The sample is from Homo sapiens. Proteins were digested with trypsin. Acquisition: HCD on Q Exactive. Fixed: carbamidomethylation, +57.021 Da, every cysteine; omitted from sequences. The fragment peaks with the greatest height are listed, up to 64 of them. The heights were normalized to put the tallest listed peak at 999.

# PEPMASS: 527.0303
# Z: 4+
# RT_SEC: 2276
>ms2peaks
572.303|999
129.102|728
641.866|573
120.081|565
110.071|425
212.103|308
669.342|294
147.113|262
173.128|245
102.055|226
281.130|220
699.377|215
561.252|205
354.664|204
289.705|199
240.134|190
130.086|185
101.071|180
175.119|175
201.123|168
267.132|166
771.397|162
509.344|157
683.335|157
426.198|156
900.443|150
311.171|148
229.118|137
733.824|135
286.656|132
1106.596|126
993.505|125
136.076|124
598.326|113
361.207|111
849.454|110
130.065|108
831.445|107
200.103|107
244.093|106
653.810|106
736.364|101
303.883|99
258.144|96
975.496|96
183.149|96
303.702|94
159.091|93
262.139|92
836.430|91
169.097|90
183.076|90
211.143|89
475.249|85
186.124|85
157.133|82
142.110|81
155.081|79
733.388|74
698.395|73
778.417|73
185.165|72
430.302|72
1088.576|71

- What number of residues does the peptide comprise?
  Peptide length = 21 residues.

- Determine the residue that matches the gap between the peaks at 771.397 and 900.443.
  The difference is 129.046, which corresponds to glutamate (E), residue mass 129.043.

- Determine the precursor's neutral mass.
  2104.092 Da, calculated as (m/z − 1.00728) × 4.

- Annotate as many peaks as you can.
  y1 at 147.113; y2 at 262.139; y3 at 361.207; y4 at 475.249; y5 at 572.303; y5++ at 286.656; y7 at 771.397; y8 at 900.443; b3 at 258.144; b9 at 778.417; b11 at 993.505; b12 at 1106.596; y1-H2O at 129.102; y1-NH3 at 130.086; y6-NH3 at 683.335; b3-H2O at 240.134; b4-H2O at 311.171; b11-H2O at 975.496; b12-H2O at 1088.576; int. EAQP at 426.198; Q immonium at 101.071; E immonium at 102.055; H immonium at 110.071

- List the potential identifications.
  GSLAAVAHAQSLVEAQPNVDK
Certainty: 0.99

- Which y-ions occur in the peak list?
  y1, y2, y3, y4, y5, y7 and y8.

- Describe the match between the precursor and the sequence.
  Error in ppm: +0.4 (calculated m/z 527.0301).

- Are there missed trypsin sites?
  No missed cleavages.

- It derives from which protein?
  2-oxoglutarate dehydrogenase complex component E1 (OGDH, Q02218), residues 102 to 122.